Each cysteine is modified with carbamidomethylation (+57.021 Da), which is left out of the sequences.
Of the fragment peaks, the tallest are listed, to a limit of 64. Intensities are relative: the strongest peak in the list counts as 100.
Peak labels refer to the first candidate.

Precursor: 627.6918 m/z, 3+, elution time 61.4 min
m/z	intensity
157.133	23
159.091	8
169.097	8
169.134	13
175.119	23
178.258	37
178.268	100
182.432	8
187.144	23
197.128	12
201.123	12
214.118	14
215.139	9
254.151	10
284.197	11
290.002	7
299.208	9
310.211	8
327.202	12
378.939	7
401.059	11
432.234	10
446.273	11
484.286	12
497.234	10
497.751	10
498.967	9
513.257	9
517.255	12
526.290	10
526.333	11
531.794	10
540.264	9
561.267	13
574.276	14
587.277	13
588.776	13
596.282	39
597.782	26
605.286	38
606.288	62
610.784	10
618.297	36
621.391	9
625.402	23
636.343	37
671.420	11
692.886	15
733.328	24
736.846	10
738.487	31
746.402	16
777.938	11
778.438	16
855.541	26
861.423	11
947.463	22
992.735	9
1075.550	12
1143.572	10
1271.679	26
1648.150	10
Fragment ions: 746.40 is y6+ | 861.42 is y7+ | 1075.55 is y9+ | 1271.68 is y11+ | 636.34 is y11++ | 692.89 is y12++ | 777.94 is y14++ | 214.12 is b3+ | 327.20 is b4+ | 299.21 is a4+ | 778.44 is y14++ isotope
Sequences that fit: {"AAAIAVLPVTLDTPMNRK": "90%"}
Modifications: none | Chemical formula: C83H145N23O24S | Theoretical neutral mass: 1880.0554 Da | Mass error: -0.9 ppm | Cleavages seen: 7 of 17 | Order not shown by the fragments: A5-V6, P8-V9, T10-L11, T13-K18

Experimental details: Sample conditions: organism: Papio (baboon). Digested with trypsin. MS instrument: Orbitrap Fusion Lumos | fragmentation: HCD.